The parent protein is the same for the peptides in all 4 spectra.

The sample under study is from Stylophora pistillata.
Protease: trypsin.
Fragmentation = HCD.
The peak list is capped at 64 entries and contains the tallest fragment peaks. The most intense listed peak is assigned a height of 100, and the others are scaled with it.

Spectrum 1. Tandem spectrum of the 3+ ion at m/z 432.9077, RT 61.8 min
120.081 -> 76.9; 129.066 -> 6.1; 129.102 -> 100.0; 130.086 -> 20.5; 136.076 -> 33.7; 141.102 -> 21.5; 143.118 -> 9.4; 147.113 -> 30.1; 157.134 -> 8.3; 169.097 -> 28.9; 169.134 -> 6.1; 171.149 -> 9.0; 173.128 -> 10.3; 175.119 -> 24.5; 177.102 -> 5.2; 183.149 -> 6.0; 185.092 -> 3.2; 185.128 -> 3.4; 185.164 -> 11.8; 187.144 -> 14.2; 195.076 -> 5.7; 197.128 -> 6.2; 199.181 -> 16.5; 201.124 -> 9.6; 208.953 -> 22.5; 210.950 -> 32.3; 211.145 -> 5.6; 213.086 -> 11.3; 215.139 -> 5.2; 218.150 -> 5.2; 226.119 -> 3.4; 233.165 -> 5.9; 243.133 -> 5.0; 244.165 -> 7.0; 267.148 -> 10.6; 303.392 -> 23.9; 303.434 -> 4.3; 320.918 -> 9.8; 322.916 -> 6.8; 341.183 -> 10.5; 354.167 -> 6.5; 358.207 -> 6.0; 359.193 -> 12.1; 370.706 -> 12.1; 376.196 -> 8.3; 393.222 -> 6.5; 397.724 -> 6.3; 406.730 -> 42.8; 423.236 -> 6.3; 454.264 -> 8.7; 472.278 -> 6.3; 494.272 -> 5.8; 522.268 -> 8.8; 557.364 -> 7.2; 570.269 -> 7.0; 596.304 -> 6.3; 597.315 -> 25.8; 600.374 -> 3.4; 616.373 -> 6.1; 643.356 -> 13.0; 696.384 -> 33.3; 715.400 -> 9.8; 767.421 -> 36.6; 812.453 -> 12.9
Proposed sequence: EELIPDKLPDK
Confidence: secure, 99%
Annotated peaks: 129.10 is y1-H2O; 130.09 is y1-NH3; 147.11 is y1; 341.18 is y3-H2O; 354.17 is b3-H2O; 358.21 is y6 2+; 359.19 is y3; 397.72 is y7-H2O 2+; 406.73 is y7 2+; 454.26 is y4-H2O; 472.28 is y4; 600.37 is y5; 715.40 is y6; 812.45 is y7

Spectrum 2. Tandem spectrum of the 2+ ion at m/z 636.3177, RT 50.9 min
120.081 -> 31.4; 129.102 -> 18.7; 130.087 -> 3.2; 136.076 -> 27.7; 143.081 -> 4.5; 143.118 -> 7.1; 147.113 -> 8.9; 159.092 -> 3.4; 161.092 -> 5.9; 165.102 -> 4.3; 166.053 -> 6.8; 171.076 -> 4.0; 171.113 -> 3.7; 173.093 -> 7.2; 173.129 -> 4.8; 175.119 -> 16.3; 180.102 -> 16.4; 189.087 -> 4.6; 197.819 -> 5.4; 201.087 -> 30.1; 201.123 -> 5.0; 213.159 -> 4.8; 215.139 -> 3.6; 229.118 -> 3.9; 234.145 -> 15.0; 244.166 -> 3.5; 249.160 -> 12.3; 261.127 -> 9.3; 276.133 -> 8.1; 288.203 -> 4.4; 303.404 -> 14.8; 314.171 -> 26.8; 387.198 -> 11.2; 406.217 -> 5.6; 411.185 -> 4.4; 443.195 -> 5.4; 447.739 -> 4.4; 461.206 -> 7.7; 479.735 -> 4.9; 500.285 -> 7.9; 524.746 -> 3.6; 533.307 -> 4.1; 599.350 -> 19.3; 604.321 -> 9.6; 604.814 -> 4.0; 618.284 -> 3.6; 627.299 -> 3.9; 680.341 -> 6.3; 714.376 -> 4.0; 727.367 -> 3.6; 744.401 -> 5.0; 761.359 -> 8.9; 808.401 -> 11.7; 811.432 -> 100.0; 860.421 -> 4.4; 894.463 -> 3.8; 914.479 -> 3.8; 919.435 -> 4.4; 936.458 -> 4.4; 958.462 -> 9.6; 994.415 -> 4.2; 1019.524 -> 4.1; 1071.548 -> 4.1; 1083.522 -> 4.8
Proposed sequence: AELM(+15.99)PDVLPDR
Confidence: secure, 99%
Annotated peaks: 173.09 is a2; 175.12 is y1; 201.09 is b2; 213.16 is int(VL); 261.13 is int(LM(+15.99)); 314.17 is b3; 387.20 is y3; 406.22 is y7 2+; 443.20 is b4-H2O; 447.74 is y8-CH4SO 2+; 461.21 is b4; 479.74 is y8 2+; 500.29 is y4; 599.35 is y5; 604.32 is parent-CH4SO 2+; 714.38 is y6; 811.43 is y7; 894.46 is y8-CH4SO; 958.46 is y8; 1071.55 is y9

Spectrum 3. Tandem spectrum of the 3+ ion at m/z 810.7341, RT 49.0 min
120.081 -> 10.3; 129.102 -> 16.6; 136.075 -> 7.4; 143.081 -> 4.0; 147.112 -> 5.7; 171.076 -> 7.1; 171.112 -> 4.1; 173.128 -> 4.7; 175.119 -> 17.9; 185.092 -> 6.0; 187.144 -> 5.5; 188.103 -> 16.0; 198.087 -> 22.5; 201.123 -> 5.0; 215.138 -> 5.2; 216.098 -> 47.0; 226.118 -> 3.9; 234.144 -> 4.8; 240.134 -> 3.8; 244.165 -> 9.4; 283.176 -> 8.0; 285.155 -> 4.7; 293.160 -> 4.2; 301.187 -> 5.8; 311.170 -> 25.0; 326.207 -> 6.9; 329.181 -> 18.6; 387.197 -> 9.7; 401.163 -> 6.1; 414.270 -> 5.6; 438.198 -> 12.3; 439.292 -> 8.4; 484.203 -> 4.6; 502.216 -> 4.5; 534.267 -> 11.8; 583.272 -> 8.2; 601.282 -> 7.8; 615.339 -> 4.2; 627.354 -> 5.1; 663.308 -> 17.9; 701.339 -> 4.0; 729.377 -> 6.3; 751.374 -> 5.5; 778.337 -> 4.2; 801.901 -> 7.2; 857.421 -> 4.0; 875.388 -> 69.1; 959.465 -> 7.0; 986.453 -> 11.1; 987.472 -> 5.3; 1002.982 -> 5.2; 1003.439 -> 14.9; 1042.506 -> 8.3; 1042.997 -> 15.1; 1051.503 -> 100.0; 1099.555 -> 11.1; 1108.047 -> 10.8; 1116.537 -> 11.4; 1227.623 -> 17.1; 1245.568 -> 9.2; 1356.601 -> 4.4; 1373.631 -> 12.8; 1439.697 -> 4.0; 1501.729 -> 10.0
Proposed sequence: NTLPSSETVKQELQPDEFPDR
Confidence: secure, 99%
Annotated peaks: 120.08 is immonium F; 173.13 is int(TV-CO); 175.12 is y1; 185.09 is int(PS); 187.14 is int(TL-CO); 188.10 is a2; 198.09 is b2-H2O; 201.12 is int(TV); 215.14 is int(TL); 216.10 is b2; 226.12 is int(QP); 301.19 is a3; 311.17 is b3-H2O; 329.18 is b3; 387.20 is y3; 401.16 is int(PSSE); 438.20 is y7 2+; 502.22 is int(PSSET); 534.27 is y4; 583.27 is b6-NH3; 601.28 is int(PSSETV); 663.31 is y5; 701.34 is y18 3+; 751.37 is y12 2+; 778.34 is y6; 875.39 is y7; 959.47 is y16 2+; 1002.98 is y17 2+; 1003.44 is y8; 1042.51 is y18-H2O 2+; 1043.00 is y18-NH3 2+; 1051.50 is y18 2+; 1108.05 is y19 2+; 1116.54 is y9; 1245.57 is y10; 1356.60 is y11-NH3; 1373.63 is y11; 1501.73 is y12

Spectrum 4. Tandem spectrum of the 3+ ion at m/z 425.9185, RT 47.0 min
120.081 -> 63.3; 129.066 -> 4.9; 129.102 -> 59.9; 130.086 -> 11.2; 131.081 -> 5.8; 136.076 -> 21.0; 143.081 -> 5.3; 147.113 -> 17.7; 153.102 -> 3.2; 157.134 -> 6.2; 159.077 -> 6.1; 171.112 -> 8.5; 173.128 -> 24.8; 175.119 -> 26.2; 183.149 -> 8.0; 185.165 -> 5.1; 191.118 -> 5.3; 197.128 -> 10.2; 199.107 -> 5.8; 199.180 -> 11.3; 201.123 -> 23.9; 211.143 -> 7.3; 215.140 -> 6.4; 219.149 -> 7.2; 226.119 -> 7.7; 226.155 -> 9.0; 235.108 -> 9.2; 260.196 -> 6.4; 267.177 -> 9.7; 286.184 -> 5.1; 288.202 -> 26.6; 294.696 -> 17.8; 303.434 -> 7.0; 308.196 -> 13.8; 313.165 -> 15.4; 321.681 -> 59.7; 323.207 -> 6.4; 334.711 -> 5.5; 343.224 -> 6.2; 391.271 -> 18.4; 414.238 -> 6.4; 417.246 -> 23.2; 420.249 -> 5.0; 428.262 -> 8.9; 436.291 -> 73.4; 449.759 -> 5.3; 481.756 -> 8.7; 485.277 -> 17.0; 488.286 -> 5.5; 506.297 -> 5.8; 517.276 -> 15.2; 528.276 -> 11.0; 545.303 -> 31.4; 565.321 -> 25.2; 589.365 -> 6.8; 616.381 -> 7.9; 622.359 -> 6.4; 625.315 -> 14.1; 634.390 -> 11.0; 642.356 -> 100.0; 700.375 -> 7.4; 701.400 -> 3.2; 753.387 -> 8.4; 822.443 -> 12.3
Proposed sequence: KPPLPTPQELR
Confidence: secure, 99%
Annotated peaks: 153.10 is b3-H2O 2+; 171.11 is int(PT-CO); 175.12 is y1; 183.15 is int(PL-CO); 199.11 is int(PT); 211.14 is int(PL); 226.12 is int(PQ); 226.16 is b2; 267.18 is b5 2+; 288.20 is y2; 308.20 is int(PPL); 313.17 is y5-NH3 2+; 321.68 is y5 2+; 323.21 is b3; 417.25 is y3; 436.29 is b4; 506.30 is int(PPLPT); 528.28 is y4-NH3; 545.30 is y4; 565.32 is y10-H2O 2+; 616.38 is b6-H2O; 634.39 is b6; 642.36 is y5; 822.44 is y7-H2O

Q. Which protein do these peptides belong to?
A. Thymosin beta-4 (tmsb4, A0A2B4SEM4).

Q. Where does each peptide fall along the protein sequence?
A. NTLPSSETVKQELQPDEFPDR (28-48), KPPLPTPQELR (105-115), AELMPDVLPDR (270-280), EELIPDKLPDK (422-432).

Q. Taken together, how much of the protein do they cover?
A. In residues: 54 of 505, or 11%.